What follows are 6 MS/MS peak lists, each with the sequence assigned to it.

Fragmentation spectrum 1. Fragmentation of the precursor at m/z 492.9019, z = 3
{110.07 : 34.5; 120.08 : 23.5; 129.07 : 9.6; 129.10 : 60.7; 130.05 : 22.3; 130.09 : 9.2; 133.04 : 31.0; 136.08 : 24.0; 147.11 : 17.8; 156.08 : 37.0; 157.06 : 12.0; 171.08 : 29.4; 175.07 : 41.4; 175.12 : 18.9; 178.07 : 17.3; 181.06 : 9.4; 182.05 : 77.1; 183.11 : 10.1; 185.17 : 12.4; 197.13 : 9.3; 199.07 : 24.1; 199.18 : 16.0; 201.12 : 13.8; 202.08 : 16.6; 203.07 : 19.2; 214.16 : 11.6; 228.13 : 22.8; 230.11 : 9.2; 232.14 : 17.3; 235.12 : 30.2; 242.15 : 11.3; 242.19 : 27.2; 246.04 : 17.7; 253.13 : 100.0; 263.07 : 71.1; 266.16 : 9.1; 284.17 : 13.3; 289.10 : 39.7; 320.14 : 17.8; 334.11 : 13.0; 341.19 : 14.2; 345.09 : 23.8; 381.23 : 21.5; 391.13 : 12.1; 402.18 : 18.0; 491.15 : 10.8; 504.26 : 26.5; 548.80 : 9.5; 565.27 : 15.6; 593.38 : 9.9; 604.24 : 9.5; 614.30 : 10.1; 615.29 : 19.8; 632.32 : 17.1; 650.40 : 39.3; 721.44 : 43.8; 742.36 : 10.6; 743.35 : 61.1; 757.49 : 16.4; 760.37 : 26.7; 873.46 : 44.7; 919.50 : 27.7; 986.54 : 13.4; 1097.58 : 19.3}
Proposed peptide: DSC[+57.0215]QIIQQYGHK
Reliability: very strong, 99%
Organism: Sordaria macrospora | Observed mass: 1475.684 Da | Residues the ladder does not order: D1-S2, C3-Q4
Peak labels:
{110.07 : 34.5 <imm(H)>; 120.08 : 23.5 <?>; 129.07 : 9.6 <?>; 129.10 : 60.7 <y(1)-H2O>; 130.05 : 22.3 <?>; 130.09 : 9.2 <y(1)-NH3>; 133.04 : 31.0 <imm(C(cam))>; 136.08 : 24.0 <imm(Y)>; 147.11 : 17.8 <y(1)>; 156.08 : 37.0 <?>; 157.06 : 12.0 <?>; 171.08 : 29.4 <?>; 175.07 : 41.4 <a(2)>; 175.12 : 18.9 <?>; 178.07 : 17.3 <?>; 181.06 : 9.4 <?>; 182.05 : 77.1 <?>; 183.11 : 10.1 <?>; 185.17 : 12.4 <?>; 197.13 : 9.3 <?>; 199.07 : 24.1 <?>; 199.18 : 16.0 <?>; 201.12 : 13.8 <?>; 202.08 : 16.6 <?>; 203.07 : 19.2 <b(2)>; 214.16 : 11.6 <?>; 228.13 : 22.8 <?>; 230.11 : 9.2 <?>; 232.14 : 17.3 <?>; 235.12 : 30.2 <?>; 242.15 : 11.3 <?>; 242.19 : 27.2 <?>; 246.04 : 17.7 <?>; 253.13 : 100.0 <?>; 263.07 : 71.1 <?>; 266.16 : 9.1 <y(2)-H2O>; 284.17 : 13.3 <y(2)>; 289.10 : 39.7 <?>; 320.14 : 17.8 <?>; 334.11 : 13.0 <?>; 341.19 : 14.2 <y(3)>; 345.09 : 23.8 <b(3)-H2O>; 381.23 : 21.5 <?>; 391.13 : 12.1 <?>; 402.18 : 18.0 <internal C[+57.0215]QI>; 491.15 : 10.8 <b(4)>; 504.26 : 26.5 <y(4)>; 548.80 : 9.5 <?>; 565.27 : 15.6 <?>; 593.38 : 9.9 <?>; 604.24 : 9.5 <b(5)>; 614.30 : 10.1 <?>; 615.29 : 19.8 <y(5)-NH3>; 632.32 : 17.1 <y(5)>; 650.40 : 39.3 <?>; 721.44 : 43.8 <?>; 742.36 : 10.6 <?>; 743.35 : 61.1 <y(6)-NH3>; 757.49 : 16.4 <?>; 760.37 : 26.7 <y(6)>; 873.46 : 44.7 <y(7)>; 919.50 : 27.7 <?>; 986.54 : 13.4 <y(8)>; 1097.58 : 19.3 <y(9)-NH3>}

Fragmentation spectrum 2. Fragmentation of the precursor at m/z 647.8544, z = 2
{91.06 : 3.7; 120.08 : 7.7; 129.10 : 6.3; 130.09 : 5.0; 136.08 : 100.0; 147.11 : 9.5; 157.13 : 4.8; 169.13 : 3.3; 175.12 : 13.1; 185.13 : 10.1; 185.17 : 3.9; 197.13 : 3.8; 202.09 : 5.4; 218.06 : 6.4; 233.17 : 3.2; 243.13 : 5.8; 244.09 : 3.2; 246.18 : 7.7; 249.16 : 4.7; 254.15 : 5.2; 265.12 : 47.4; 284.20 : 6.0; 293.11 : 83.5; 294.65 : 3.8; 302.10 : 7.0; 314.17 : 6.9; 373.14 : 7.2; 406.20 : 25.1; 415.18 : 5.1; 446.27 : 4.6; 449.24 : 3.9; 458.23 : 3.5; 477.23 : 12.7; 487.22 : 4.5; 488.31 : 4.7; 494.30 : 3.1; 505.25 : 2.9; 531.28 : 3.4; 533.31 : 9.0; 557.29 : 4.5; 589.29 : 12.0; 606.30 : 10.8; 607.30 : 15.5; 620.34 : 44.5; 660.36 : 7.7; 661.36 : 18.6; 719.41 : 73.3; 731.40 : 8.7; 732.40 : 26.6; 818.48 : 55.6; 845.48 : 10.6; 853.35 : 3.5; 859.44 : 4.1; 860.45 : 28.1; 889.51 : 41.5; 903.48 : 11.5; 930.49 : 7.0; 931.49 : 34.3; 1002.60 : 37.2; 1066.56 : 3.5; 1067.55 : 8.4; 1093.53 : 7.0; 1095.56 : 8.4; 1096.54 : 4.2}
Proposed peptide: YELAVVSSSALR
Reliability: very strong, 99%
Organism: Sordaria macrospora | Observed mass: 1293.694 Da | Residues the ladder does not order: Y1-E2, S9-L11
Peak labels:
{91.06 : 3.7 <?>; 120.08 : 7.7 <?>; 129.10 : 6.3 <?>; 130.09 : 5.0 <?>; 136.08 : 100.0 <imm(Y)>; 147.11 : 9.5 <?>; 157.13 : 4.8 <internal LA-CO>; 169.13 : 3.3 <?>; 175.12 : 13.1 <y(1)>; 185.13 : 10.1 <internal LA>; 185.17 : 3.9 <?>; 197.13 : 3.8 <?>; 202.09 : 5.4 <?>; 218.06 : 6.4 <?>; 233.17 : 3.2 <?>; 243.13 : 5.8 <internal EL>; 244.09 : 3.2 <?>; 246.18 : 7.7 <?>; 249.16 : 4.7 <?>; 254.15 : 5.2 <?>; 265.12 : 47.4 <a(2)>; 284.20 : 6.0 <internal LAV>; 293.11 : 83.5 <b(2)>; 294.65 : 3.8 <?>; 302.10 : 7.0 <?>; 314.17 : 6.9 <internal ELA>; 373.14 : 7.2 <?>; 406.20 : 25.1 <b(3)>; 415.18 : 5.1 <?>; 446.27 : 4.6 <y(4)>; 449.24 : 3.9 <a(4)>; 458.23 : 3.5 <?>; 477.23 : 12.7 <b(4)>; 487.22 : 4.5 <?>; 488.31 : 4.7 <?>; 494.30 : 3.1 <?>; 505.25 : 2.9 <?>; 531.28 : 3.4 <?>; 533.31 : 9.0 <y(5)>; 557.29 : 4.5 <?>; 589.29 : 12.0 <?>; 606.30 : 10.8 <?>; 607.30 : 15.5 <?>; 620.34 : 44.5 <y(6)>; 660.36 : 7.7 <?>; 661.36 : 18.6 <?>; 719.41 : 73.3 <y(7)>; 731.40 : 8.7 <?>; 732.40 : 26.6 <?>; 818.48 : 55.6 <y(8)>; 845.48 : 10.6 <?>; 853.35 : 3.5 <?>; 859.44 : 4.1 <?>; 860.45 : 28.1 <?>; 889.51 : 41.5 <y(9)>; 903.48 : 11.5 <?>; 930.49 : 7.0 <?>; 931.49 : 34.3 <?>; 1002.60 : 37.2 <y(10)>; 1066.56 : 3.5 <?>; 1067.55 : 8.4 <?>; 1093.53 : 7.0 <?>; 1095.56 : 8.4 <?>; 1096.54 : 4.2 <?>}

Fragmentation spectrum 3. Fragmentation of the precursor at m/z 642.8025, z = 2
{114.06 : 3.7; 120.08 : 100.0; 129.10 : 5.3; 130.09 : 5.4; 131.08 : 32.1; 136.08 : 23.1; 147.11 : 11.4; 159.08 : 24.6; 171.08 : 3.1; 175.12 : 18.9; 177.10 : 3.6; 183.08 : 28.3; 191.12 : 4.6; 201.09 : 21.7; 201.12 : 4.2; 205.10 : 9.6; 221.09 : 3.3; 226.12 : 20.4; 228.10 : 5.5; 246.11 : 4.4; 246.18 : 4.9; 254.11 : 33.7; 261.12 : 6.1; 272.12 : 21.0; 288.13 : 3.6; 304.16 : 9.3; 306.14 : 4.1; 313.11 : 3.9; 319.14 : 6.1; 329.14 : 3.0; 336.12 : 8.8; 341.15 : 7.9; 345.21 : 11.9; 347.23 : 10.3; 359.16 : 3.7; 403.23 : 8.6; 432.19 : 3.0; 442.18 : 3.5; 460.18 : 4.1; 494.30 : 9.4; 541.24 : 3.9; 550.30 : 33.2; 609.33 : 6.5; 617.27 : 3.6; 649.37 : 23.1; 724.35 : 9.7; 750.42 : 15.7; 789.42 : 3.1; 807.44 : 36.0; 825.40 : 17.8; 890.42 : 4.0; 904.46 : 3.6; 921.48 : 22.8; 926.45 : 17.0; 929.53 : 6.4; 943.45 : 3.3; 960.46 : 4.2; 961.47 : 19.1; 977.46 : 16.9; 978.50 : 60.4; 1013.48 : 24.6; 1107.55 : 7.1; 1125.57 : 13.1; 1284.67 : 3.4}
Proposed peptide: [+42.0106]-ASASTTDDFTVK
Reliability: very strong, 99%
Organism: Sordaria macrospora | Observed mass: 1283.590 Da | Residues the ladder does not order: none
Peak labels:
{114.06 : 3.7 <b(1)>; 120.08 : 100.0 <imm(F)>; 129.10 : 5.3 <y(1)-H2O>; 130.09 : 5.4 <y(1)-NH3>; 131.08 : 32.1 <?>; 136.08 : 23.1 <?>; 147.11 : 11.4 <y(1)>; 159.08 : 24.6 <?>; 171.08 : 3.1 <?>; 175.12 : 18.9 <?>; 177.10 : 3.6 <?>; 183.08 : 28.3 <b(2)-H2O>; 191.12 : 4.6 <?>; 201.09 : 21.7 <b(2)>; 201.12 : 4.2 <?>; 205.10 : 9.6 <?>; 221.09 : 3.3 <?>; 226.12 : 20.4 <?>; 228.10 : 5.5 <internal SAS-H2O>; 246.11 : 4.4 <internal SAS>; 246.18 : 4.9 <y(2)>; 254.11 : 33.7 <b(3)-H2O>; 261.12 : 6.1 <?>; 272.12 : 21.0 <b(3)>; 288.13 : 3.6 <?>; 304.16 : 9.3 <?>; 306.14 : 4.1 <?>; 313.11 : 3.9 <?>; 319.14 : 6.1 <?>; 329.14 : 3.0 <?>; 336.12 : 8.8 <?>; 341.15 : 7.9 <b(4)-H2O>; 345.21 : 11.9 <?>; 347.23 : 10.3 <y(3)>; 359.16 : 3.7 <b(4)>; 403.23 : 8.6 <?>; 432.19 : 3.0 <?>; 442.18 : 3.5 <?>; 460.18 : 4.1 <?>; 494.30 : 9.4 <y(4)>; 541.24 : 3.9 <?>; 550.30 : 33.2 <?>; 609.33 : 6.5 <y(5)>; 617.27 : 3.6 <?>; 649.37 : 23.1 <?>; 724.35 : 9.7 <y(6)>; 750.42 : 15.7 <?>; 789.42 : 3.1 <?>; 807.44 : 36.0 <?>; 825.40 : 17.8 <y(7)>; 890.42 : 4.0 <?>; 904.46 : 3.6 <?>; 921.48 : 22.8 <?>; 926.45 : 17.0 <y(8)>; 929.53 : 6.4 <?>; 943.45 : 3.3 <?>; 960.46 : 4.2 <?>; 961.47 : 19.1 <?>; 977.46 : 16.9 <?>; 978.50 : 60.4 <?>; 1013.48 : 24.6 <y(9)>; 1107.55 : 7.1 <?>; 1125.57 : 13.1 <?>; 1284.67 : 3.4 <?>}

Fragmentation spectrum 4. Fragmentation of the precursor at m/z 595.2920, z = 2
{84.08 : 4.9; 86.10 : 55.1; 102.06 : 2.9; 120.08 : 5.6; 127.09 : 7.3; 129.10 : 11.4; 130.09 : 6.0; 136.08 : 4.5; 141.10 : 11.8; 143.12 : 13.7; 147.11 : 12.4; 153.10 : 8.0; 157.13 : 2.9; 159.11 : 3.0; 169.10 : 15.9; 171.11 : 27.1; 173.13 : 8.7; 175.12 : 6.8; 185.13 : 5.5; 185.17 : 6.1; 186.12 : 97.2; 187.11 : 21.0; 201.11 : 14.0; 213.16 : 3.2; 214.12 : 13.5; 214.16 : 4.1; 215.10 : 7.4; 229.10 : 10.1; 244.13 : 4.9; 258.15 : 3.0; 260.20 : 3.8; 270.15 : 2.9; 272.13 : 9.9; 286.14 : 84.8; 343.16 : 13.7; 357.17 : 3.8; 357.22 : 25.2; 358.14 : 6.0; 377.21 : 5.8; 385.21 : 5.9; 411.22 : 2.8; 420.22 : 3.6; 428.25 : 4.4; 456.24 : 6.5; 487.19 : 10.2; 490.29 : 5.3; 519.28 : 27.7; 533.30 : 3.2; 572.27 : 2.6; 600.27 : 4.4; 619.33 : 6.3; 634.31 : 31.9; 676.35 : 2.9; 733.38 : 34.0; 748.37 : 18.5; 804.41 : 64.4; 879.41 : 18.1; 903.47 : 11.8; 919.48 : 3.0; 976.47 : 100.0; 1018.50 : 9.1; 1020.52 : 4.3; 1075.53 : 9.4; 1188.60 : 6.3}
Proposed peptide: NVPMEELTEK
Reliability: very strong, 99%
Organism: Sordaria macrospora | Observed mass: 1188.569 Da | Residues the ladder does not order: T8-E9
Peak labels:
{84.08 : 4.9 <imm(K-NH3)>; 86.10 : 55.1 <imm(L/I)>; 102.06 : 2.9 <imm(E)>; 120.08 : 5.6 <?>; 127.09 : 7.3 <?>; 129.10 : 11.4 <y(1)-H2O>; 130.09 : 6.0 <y(1)-NH3>; 136.08 : 4.5 <?>; 141.10 : 11.8 <?>; 143.12 : 13.7 <?>; 147.11 : 12.4 <y(1)>; 153.10 : 8.0 <?>; 157.13 : 2.9 <?>; 159.11 : 3.0 <?>; 169.10 : 15.9 <?>; 171.11 : 27.1 <?>; 173.13 : 8.7 <?>; 175.12 : 6.8 <?>; 185.13 : 5.5 <?>; 185.17 : 6.1 <?>; 186.12 : 97.2 <a(2)>; 187.11 : 21.0 <?>; 201.11 : 14.0 <?>; 213.16 : 3.2 <?>; 214.12 : 13.5 <b(2)>; 214.16 : 4.1 <?>; 215.10 : 7.4 <?>; 229.10 : 10.1 <?>; 244.13 : 4.9 <?>; 258.15 : 3.0 <y(2)-H2O>; 260.20 : 3.8 <?>; 270.15 : 2.9 <?>; 272.13 : 9.9 <?>; 286.14 : 84.8 <?>; 343.16 : 13.7 <?>; 357.17 : 3.8 <?>; 357.22 : 25.2 <?>; 358.14 : 6.0 <internal PME>; 377.21 : 5.8 <y(3)>; 385.21 : 5.9 <?>; 411.22 : 2.8 <?>; 420.22 : 3.6 <?>; 428.25 : 4.4 <?>; 456.24 : 6.5 <?>; 487.19 : 10.2 <internal PMEE>; 490.29 : 5.3 <y(4)>; 519.28 : 27.7 <?>; 533.30 : 3.2 <?>; 572.27 : 2.6 <?>; 600.27 : 4.4 <internal PMEEL>; 619.33 : 6.3 <y(5)>; 634.31 : 31.9 <?>; 676.35 : 2.9 <?>; 733.38 : 34.0 <?>; 748.37 : 18.5 <y(6)>; 804.41 : 64.4 <?>; 879.41 : 18.1 <y(7)>; 903.47 : 11.8 <?>; 919.48 : 3.0 <?>; 976.47 : 100.0 <y(8)>; 1018.50 : 9.1 <?>; 1020.52 : 4.3 <?>; 1075.53 : 9.4 <y(9)>; 1188.60 : 6.3 <?>}

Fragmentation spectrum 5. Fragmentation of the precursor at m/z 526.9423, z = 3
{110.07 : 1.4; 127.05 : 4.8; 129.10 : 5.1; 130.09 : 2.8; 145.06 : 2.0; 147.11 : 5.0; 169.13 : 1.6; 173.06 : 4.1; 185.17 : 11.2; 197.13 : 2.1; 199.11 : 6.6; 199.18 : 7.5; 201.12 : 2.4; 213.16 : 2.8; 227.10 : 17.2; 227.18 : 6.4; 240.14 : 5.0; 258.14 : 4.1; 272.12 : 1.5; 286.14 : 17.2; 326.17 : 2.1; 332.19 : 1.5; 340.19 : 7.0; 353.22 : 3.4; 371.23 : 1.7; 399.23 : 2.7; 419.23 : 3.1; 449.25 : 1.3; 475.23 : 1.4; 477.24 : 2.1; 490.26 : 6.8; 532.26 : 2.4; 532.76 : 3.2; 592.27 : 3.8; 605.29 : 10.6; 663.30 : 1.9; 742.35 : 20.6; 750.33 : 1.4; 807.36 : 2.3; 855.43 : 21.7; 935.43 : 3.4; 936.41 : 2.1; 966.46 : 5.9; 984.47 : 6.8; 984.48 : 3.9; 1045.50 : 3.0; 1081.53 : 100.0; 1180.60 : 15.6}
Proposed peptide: GDIIVPELHDASGQK
Reliability: very strong, 99%
Organism: Sordaria macrospora | Observed mass: 1577.805 Da | Residues the ladder does not order: G1-D2, G13-Q14
Peak labels:
{110.07 : 1.4 <imm(H)>; 127.05 : 4.8 <?>; 129.10 : 5.1 <y(1)-H2O>; 130.09 : 2.8 <y(1)-NH3>; 145.06 : 2.0 <a(2)>; 147.11 : 5.0 <y(1)>; 169.13 : 1.6 <internal VP-CO>; 173.06 : 4.1 <b(2)>; 185.17 : 11.2 <internal IV-CO>; 197.13 : 2.1 <internal VP>; 199.11 : 6.6 <internal PE-CO>; 199.18 : 7.5 <internal II-CO>; 201.12 : 2.4 <?>; 213.16 : 2.8 <internal IV>; 227.10 : 17.2 <internal PE>; 227.18 : 6.4 <internal II>; 240.14 : 5.0 <?>; 258.14 : 4.1 <a(3)>; 272.12 : 1.5 <?>; 286.14 : 17.2 <b(3)>; 326.17 : 2.1 <internal VPE>; 332.19 : 1.5 <y(3)>; 340.19 : 7.0 <internal PEL>; 353.22 : 3.4 <?>; 371.23 : 1.7 <a(4)>; 399.23 : 2.7 <b(4)>; 419.23 : 3.1 <y(4)>; 449.25 : 1.3 <?>; 475.23 : 1.4 <?>; 477.24 : 2.1 <internal PELH>; 490.26 : 6.8 <y(5)>; 532.26 : 2.4 <y(10)-H2O++>; 532.76 : 3.2 <y(10)-NH3++>; 592.27 : 3.8 <internal PELHD>; 605.29 : 10.6 <y(6)>; 663.30 : 1.9 <?>; 742.35 : 20.6 <y(7)>; 750.33 : 1.4 <?>; 807.36 : 2.3 <?>; 855.43 : 21.7 <y(8)>; 935.43 : 3.4 <?>; 936.41 : 2.1 <?>; 966.46 : 5.9 <y(9)-H2O>; 984.47 : 6.8 <?>; 984.48 : 3.9 <y(9)>; 1045.50 : 3.0 <?>; 1081.53 : 100.0 <y(10)>; 1180.60 : 15.6 <y(11)>}

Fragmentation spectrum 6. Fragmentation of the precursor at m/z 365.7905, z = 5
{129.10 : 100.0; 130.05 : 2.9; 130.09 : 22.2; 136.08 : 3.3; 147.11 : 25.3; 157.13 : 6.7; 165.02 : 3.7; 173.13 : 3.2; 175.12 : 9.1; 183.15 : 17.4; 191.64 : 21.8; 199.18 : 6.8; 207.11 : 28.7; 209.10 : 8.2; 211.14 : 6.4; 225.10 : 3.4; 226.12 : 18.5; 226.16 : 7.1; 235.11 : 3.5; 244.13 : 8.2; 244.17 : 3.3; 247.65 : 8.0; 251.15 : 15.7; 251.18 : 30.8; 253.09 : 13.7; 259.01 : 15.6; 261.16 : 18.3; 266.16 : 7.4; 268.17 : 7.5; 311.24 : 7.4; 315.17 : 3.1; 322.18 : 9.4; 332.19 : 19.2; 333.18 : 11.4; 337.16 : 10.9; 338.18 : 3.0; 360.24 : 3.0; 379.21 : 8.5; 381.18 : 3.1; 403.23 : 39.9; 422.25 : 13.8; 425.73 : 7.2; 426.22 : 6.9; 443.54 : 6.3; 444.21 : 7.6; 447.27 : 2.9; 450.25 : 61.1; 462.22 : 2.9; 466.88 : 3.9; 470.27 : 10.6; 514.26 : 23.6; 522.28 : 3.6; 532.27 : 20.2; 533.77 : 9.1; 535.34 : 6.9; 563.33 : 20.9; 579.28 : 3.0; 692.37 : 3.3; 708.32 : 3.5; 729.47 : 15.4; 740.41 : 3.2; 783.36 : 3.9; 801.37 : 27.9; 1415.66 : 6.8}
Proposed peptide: AKPLSFDHKPQNEGEK
Reliability: strong, 90%
Organism: Sordaria macrospora | Observed mass: 1823.916 Da | Residues the ladder does not order: A1-L4, F6-D7, H8-K9, P10-N12, G14-E15
Peak labels:
{129.10 : 100.0 <y(1)-H2O>; 130.05 : 2.9 <?>; 130.09 : 22.2 <y(1)-NH3>; 136.08 : 3.3 <?>; 147.11 : 25.3 <y(1)>; 157.13 : 6.7 <?>; 165.02 : 3.7 <?>; 173.13 : 3.2 <?>; 175.12 : 9.1 <?>; 183.15 : 17.4 <?>; 191.64 : 21.8 <?>; 199.18 : 6.8 <?>; 207.11 : 28.7 <?>; 209.10 : 8.2 <?>; 211.14 : 6.4 <?>; 225.10 : 3.4 <?>; 226.12 : 18.5 <?>; 226.16 : 7.1 <?>; 235.11 : 3.5 <?>; 244.13 : 8.2 <?>; 244.17 : 3.3 <?>; 247.65 : 8.0 <?>; 251.15 : 15.7 <?>; 251.18 : 30.8 <?>; 253.09 : 13.7 <?>; 259.01 : 15.6 <?>; 261.16 : 18.3 <?>; 266.16 : 7.4 <?>; 268.17 : 7.5 <?>; 311.24 : 7.4 <?>; 315.17 : 3.1 <y(3)-H2O>; 322.18 : 9.4 <?>; 332.19 : 19.2 <?>; 333.18 : 11.4 <y(3)>; 337.16 : 10.9 <?>; 338.18 : 3.0 <?>; 360.24 : 3.0 <?>; 379.21 : 8.5 <?>; 381.18 : 3.1 <?>; 403.23 : 39.9 <?>; 422.25 : 13.8 <?>; 425.73 : 7.2 <?>; 426.22 : 6.9 <?>; 443.54 : 6.3 <y(11)+++>; 444.21 : 7.6 <y(4)-H2O>; 447.27 : 2.9 <?>; 450.25 : 61.1 <?>; 462.22 : 2.9 <y(4)>; 466.88 : 3.9 <?>; 470.27 : 10.6 <?>; 514.26 : 23.6 <?>; 522.28 : 3.6 <?>; 532.27 : 20.2 <?>; 533.77 : 9.1 <y(9)++>; 535.34 : 6.9 <?>; 563.33 : 20.9 <?>; 579.28 : 3.0 <?>; 692.37 : 3.3 <?>; 708.32 : 3.5 <y(12)++>; 729.47 : 15.4 <?>; 740.41 : 3.2 <?>; 783.36 : 3.9 <y(7)-H2O>; 801.37 : 27.9 <y(7)>; 1415.66 : 6.8 <y(12)>}

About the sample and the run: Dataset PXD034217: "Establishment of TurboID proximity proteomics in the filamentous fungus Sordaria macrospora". Organism of origin: Sordaria macrospora. Protease for the digest: trypsin. Instrument used: Q Exactive HF. Processing: isotope clusters collapsed and converted to charge 1; other peaks left as measured.